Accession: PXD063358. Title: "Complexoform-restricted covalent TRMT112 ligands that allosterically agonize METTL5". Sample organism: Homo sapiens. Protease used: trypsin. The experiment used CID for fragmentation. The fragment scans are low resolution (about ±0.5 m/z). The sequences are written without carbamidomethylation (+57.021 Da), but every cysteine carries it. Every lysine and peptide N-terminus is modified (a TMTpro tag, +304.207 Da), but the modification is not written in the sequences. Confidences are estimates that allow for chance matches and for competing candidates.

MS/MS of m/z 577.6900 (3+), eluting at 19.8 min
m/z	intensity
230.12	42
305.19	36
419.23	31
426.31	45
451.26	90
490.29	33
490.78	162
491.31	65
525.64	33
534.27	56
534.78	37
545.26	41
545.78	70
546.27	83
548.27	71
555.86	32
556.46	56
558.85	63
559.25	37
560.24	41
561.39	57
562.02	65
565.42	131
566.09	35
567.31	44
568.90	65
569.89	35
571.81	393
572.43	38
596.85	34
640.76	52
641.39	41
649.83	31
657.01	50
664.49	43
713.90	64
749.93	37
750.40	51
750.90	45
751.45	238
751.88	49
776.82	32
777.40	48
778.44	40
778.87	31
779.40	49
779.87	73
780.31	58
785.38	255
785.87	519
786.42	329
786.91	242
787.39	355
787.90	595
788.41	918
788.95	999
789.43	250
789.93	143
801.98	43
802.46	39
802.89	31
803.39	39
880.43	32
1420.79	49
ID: NKESVNK
Match confidence: 90%
Mods: only the fixed ones; Elemental formula: C57[13C]21H134N14[15N]6O22; Theoretical neutral mass: 1730.0508 Da; Intensity explained: 16%; Cleavages seen: 6 of 6; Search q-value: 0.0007; Protein match: Structural maintenance of chromosomes protein 2 (SMC2, O95347); Protein's organism: Homo sapiens; Observed mass: 1730.048 Da
Peak annotations:
571.81 → p-H2O+++
751.45 → y4
490.78 → b3++
565.42 → y2
451.26 → y1
534.27 → b4++
657.01 → y6++
426.31 → b2++
664.49 → y3
880.43 → y5
419.23 → b1